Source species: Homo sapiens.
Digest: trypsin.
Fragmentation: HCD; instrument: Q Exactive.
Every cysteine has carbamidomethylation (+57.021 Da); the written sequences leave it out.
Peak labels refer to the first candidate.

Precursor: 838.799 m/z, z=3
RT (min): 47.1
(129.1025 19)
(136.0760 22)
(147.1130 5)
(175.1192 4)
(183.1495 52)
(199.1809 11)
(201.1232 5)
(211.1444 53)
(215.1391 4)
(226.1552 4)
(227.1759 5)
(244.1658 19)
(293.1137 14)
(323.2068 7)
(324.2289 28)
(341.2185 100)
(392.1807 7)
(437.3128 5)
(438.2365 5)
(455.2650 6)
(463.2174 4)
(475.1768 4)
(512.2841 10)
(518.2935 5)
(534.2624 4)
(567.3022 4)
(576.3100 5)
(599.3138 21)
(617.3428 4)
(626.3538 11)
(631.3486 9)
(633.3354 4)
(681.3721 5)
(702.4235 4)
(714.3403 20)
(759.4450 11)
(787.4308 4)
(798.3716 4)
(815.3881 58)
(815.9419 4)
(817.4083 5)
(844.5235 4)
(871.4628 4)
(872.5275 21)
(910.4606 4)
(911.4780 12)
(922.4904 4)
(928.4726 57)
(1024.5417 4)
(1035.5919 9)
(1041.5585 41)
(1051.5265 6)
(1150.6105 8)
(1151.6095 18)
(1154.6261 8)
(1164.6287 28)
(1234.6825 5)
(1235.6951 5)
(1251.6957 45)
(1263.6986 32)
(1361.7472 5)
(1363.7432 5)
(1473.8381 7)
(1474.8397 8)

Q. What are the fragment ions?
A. {"y1 +K": 147.1130, "y2 +P": 244.1658, "y3 +P": 341.2185, "y4 +N": 455.2650, "y5 +G": 512.2841, "y6 +S": 599.3138, "y7 +D": 714.3403, "y8 +T": 815.3881, "y9 +I": 928.4726, "y10 +I": 1041.5585, "y11 +I": 1154.6261, "y12 +P": 1251.6957, "y12^2": 626.3538, "b6": 702.4235, "b7 +G": 759.4450, "b8 +I": 872.5275, "b9 +Y": 1035.5919, "b9^2": 518.2935, "b10 +E": 1164.6287, "b11 +V": 1263.6986, "b13 +PI": 1473.8381, "y1-H2O": 129.1025, "y2-H2O": 226.1552, "y3-H2O": 323.2068, "y4-NH3": 438.2365, "y8-NH3": 798.3716, "y9-H2O": 910.4606, "y10-NH3": 1024.5417, "y12-NH3": 1234.6825, "y12-H2O^2": 617.3428, "PI-CO internal": 183.1495, "II-CO internal": 199.1809, "PI internal": 211.1444, "IT internal": 215.1391, "II internal": 227.1759, "YE internal": 293.1137, "PII internal": 324.2289, "YEV internal": 392.1807, "PIII internal": 437.3128, "GIYE internal": 463.2174, "imm Y": 136.0760, "y12-NH3 M+1": 1235.6951, "b13 M+1": 1474.8397}

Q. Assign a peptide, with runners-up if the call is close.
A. IKFLEAGIYEVPIIITDSGNPPK (very high, 99%)

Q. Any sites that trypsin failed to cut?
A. Cleavage was missed after K2, for a total of 1.